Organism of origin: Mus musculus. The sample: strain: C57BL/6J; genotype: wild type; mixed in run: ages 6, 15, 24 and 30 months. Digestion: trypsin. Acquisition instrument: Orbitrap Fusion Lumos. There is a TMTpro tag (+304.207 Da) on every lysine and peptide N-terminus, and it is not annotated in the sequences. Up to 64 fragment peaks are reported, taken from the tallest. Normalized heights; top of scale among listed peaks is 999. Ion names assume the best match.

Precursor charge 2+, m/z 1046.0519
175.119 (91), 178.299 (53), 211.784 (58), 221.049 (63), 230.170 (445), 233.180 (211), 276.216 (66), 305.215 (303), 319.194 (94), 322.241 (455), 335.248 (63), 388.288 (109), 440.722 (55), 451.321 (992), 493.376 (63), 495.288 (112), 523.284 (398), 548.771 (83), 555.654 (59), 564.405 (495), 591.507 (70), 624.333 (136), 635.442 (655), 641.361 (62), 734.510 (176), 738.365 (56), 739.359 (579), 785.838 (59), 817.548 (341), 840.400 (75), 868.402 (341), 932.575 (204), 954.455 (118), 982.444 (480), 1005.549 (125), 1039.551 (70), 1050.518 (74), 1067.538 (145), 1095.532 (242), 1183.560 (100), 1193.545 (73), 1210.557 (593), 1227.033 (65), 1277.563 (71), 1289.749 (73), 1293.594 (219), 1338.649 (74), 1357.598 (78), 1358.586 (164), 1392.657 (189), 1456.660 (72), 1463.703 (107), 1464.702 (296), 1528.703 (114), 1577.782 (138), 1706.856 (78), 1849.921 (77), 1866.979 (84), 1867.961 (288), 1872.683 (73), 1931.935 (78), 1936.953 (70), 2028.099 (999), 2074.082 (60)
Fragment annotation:
y1	451.321
y2	564.405
y3	635.442
y4	734.510
b1	523.284
b2	624.333
b3	739.359
b4	868.402
b5	982.444
b6	1095.532
b7	1210.557
b8	1357.598
b9	1456.660
y5-CH4SO	817.548
y6-CH4SO	932.575
b8-CH4SO	1293.594
b9-CH4SO	1392.657
b10-CH4SO	1463.703
a1	495.288
a5	954.455
a6	1067.538
whole tag	305.215
Peptide matches:
1. W(diox)TDENIDM(ox)VALK [good, 90%]
PTMs: dioxidation on W1 and oxidation on M8 | Monoisotopic mass: 2090.0851 Da | Mass error: +2.0 ppm | Bonds covered: 11 of 11 | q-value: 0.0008 | From protein: Cytoplasmic dynein 1 heavy chain 1 (Dync1h1, Q9JHU4) | Protein positions: 2843-2854 | Measured neutral mass: 2090.089 Da | Order not shown by the fragments: none